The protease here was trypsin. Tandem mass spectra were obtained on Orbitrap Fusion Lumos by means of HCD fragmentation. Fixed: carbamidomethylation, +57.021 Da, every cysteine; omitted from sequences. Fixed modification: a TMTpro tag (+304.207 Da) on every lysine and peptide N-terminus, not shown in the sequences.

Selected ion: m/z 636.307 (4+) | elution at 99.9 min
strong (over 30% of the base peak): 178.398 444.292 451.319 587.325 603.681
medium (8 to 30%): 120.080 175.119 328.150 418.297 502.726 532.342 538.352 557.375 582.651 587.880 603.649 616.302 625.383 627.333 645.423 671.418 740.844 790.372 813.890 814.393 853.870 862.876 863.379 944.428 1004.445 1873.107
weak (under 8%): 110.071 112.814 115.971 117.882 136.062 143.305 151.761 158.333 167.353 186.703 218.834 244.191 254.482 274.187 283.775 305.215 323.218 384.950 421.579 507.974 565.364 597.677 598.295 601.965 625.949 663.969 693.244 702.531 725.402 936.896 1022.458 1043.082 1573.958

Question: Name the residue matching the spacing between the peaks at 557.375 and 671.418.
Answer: gap=114.043; residue=asparagine (N); residue mass=114.043

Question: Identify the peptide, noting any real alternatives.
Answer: INLCIHS(+79.97)EEEDM(+15.99)NLGLVR (0.99)

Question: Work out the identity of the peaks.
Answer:
y1 175.119
y2 274.187
y4 444.292
y5 557.375
y6 671.418
b1 418.297
b2 532.342
b3 645.423
b9++ 740.844
b11++ 862.876
b8-H3PO4++ 627.333
b11-H3PO4++ 813.890
b11-H2O++ 853.870
b13-H3PO4++ 944.428
imm. H 110.071
cleaved tag 305.215
b11-H3PO4++ isotope 814.393
b11++ isotope 863.379